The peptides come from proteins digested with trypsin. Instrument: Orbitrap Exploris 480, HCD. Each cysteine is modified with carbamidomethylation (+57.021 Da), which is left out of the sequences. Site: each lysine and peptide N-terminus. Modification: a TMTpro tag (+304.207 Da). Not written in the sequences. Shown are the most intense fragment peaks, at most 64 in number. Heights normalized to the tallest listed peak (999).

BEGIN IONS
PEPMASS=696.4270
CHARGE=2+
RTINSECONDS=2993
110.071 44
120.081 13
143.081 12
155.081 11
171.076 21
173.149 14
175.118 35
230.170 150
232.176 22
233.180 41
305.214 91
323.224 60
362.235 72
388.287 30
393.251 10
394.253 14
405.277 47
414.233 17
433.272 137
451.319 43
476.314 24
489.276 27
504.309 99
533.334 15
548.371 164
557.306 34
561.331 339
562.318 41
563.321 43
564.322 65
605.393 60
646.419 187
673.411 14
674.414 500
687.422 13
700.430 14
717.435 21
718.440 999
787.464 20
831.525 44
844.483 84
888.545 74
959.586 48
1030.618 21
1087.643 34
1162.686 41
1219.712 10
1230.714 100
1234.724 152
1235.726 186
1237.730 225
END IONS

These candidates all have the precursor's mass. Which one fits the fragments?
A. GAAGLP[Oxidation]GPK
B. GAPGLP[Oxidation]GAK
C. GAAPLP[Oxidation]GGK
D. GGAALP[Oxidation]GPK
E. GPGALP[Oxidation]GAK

Final answer: A, GAAGLP[Oxidation]GPK. Matching the b and y ions to the spectrum gives 15 for A, 6 for B, 7 for C, 11 for D and 4 for E.

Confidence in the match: highly likely, 90%
Fragment matches:
m/z 143.08: int AA
m/z 155.08: int GP
m/z 171.08: int P[Oxidation]G
m/z 305.21: cleaved tag
m/z 362.24: b1
m/z 405.28: a2
m/z 433.27: b2
m/z 451.32: y1
m/z 476.31: a3
m/z 504.31: b3
m/z 533.33: a4
m/z 548.37: y2
m/z 561.33: b4
m/z 605.39: y3
m/z 646.42: a5
m/z 674.41: b5
m/z 687.42: prec-H2O^2
m/z 700.43: y4-H2O
m/z 718.44: y4
m/z 787.46: b6
m/z 831.53: y5
m/z 844.48: b7
m/z 888.55: y6
m/z 959.59: y7
m/z 1030.62: y8